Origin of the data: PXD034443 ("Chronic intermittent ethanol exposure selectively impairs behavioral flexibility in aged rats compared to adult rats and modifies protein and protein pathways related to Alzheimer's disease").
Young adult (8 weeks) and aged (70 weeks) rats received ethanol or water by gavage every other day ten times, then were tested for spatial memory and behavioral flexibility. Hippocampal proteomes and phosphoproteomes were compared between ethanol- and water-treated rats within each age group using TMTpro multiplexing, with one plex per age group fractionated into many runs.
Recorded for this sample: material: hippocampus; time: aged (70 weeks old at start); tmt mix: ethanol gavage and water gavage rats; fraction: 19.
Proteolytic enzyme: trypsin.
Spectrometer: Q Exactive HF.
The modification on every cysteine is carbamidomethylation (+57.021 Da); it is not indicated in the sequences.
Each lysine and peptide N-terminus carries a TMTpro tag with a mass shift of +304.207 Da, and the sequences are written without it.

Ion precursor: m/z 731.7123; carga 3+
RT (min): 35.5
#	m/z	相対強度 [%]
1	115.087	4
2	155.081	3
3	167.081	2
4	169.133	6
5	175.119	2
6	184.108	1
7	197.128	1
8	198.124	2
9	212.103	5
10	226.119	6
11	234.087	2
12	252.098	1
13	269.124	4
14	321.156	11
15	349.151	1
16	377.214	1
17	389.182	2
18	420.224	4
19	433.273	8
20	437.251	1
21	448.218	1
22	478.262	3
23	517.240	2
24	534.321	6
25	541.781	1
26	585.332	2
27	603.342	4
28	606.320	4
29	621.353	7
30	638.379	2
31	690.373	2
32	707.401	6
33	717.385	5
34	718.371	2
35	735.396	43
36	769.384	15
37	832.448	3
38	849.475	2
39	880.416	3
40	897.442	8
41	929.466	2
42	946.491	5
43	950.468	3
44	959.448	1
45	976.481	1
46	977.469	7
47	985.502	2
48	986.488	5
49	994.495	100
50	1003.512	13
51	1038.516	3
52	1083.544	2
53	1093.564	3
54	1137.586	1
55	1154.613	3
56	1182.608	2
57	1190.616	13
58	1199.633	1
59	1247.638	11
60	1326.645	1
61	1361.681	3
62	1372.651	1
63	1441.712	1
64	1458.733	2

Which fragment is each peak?
175.12 → y1
377.21 → y3
478.26 → y4
606.32 → y5
769.38 → y6
897.44 → y7
994.50 → y8
1093.56 → y9
1190.62 → y10
1247.64 → y11
1361.68 → y12
1458.73 → y13
433.27 → b1
534.32 → b2
621.35 → b3
735.40 → b4
832.45 → b5
946.49 → b6
1003.51 → b7
1199.63 → b9
880.42 → y7-NH3
976.48 → y8-H2O
977.47 → y8-NH3
1441.71 → y13-NH3
603.34 → b3-H2O
717.39 → b4-H2O
718.37 → b4-NH3
929.47 → b6-NH3
985.50 → b7-H2O
986.49 → b7-NH3
1083.54 → b8-NH3
1182.61 → b9-NH3
707.40 → a4
155.08 → internal GP
169.13 → internal PV-CO
184.11 → internal NP-CO
197.13 → internal PV
198.12 → internal PQ-CO
212.10 → internal NP
226.12 → internal PQ
269.12 → internal PNG
389.18 → internal PQY
517.24 → internal PQYQ

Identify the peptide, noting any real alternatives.
QTSNPNGPVPQYQTTTR (prob. 99%)